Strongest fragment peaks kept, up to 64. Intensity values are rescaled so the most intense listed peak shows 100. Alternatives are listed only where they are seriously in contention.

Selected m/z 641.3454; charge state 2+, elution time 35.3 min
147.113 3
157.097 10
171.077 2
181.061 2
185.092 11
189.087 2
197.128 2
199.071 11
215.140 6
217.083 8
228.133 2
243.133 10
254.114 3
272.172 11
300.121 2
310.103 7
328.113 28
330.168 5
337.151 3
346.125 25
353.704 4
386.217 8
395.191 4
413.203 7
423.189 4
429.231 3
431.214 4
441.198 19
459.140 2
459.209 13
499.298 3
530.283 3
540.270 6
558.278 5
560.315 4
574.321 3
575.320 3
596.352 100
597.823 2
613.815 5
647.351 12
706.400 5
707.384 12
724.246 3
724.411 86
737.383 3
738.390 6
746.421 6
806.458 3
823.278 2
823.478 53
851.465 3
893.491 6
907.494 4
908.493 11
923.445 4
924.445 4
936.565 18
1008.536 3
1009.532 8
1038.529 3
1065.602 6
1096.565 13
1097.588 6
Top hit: ESELVQPINPR
Match probability: 0.99
Chemical formula: C55H92N16O19
Monoisotopic mass: 1280.6725 Da
Precursor mass error: +2.9 ppm
Explained intensity: 70%
Protein: Growth arrest-specific protein 6 (Gas6, Q61592)
Residues: 427-437
Organism: Mus musculus
Residues whose order the peaks leave open: E1-S2, P10-R11
Fragment assignments: 272.17 y2 +PR | 386.22 y3 +N | 499.30 y4 +I | 596.35 y5 +P | 724.41 y6 +Q | 823.48 y7 +V | 936.57 y8 +L | 1065.60 y9 +E | 217.08 b2 +ES | 346.13 b3 +E | 459.21 b4 +L | 558.28 b5 +V | 707.38 y6-NH3 | 806.46 y7-NH3 | 199.07 b2-H2O | 328.11 b3-H2O | 441.20 b4-H2O | 540.27 b5-H2O | 189.09 a2 | 431.21 a4 | 530.28 a5 | 215.14 EL-CO internal | 228.13 VQ internal | 243.13 EL internal | 330.17 SEL internal

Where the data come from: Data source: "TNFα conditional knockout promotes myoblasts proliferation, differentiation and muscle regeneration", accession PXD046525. Sample origin: Mus musculus. The sample: material: primary myoblasts; genotype: floxed control (Tnf flox); time: 2 days differentiation; extract: cytoplasmic protein fraction. The proteins had been digested by trypsin. For these measurements the instrument was Orbitrap Exploris 480 and fragmentation was done by HCD.